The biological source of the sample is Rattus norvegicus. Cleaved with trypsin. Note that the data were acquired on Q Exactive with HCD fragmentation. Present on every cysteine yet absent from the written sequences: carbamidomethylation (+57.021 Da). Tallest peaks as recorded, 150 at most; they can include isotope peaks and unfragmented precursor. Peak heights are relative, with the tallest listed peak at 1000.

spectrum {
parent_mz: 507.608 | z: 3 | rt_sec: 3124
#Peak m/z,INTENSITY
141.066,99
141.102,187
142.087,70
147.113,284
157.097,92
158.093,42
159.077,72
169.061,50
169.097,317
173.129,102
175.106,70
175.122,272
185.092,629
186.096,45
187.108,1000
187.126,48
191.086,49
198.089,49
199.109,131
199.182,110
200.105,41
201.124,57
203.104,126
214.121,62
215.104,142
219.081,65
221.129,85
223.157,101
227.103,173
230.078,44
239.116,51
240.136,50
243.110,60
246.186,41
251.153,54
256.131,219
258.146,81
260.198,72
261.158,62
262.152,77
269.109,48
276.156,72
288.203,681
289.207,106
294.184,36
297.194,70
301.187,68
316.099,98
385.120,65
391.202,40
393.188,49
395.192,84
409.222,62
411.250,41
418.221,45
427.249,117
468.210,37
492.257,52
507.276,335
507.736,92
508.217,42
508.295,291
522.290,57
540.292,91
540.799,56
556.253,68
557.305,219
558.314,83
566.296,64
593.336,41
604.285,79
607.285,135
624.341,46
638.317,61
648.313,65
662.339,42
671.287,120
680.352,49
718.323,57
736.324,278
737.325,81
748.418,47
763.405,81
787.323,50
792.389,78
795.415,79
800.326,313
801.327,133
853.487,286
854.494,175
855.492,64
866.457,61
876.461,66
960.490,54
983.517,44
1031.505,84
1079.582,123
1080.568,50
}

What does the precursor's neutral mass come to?
The neutral mass is 1519.802 Da, from (m/z − 1.00728) × 3.

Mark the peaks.
y2	288.203
b2-H2O	185.092
y8	853.487
y1	175.122
y5	557.305
b3-H2O	256.131
y8 isotope	854.494
b2	203.104
y10	1079.582
y8^2	427.249
y2 isotope	289.207
y10^2	540.292
internal PAPE	395.192
a2	175.106
internal PAK	297.194
internal PAKPGD	566.296
y8 2nd isotope	855.492
y10^2 isotope	540.799
internal APA	240.136
y12^2	624.341
b2-H2O isotope	186.096
y1-NH3	158.093

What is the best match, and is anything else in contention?
TTAPAPEPAKPGDLR
Conf.: 99%

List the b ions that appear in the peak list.
b2.

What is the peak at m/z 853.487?
m/z 853.487, ion y8, the last 8 residues (PAKPGDLR), charge 1+.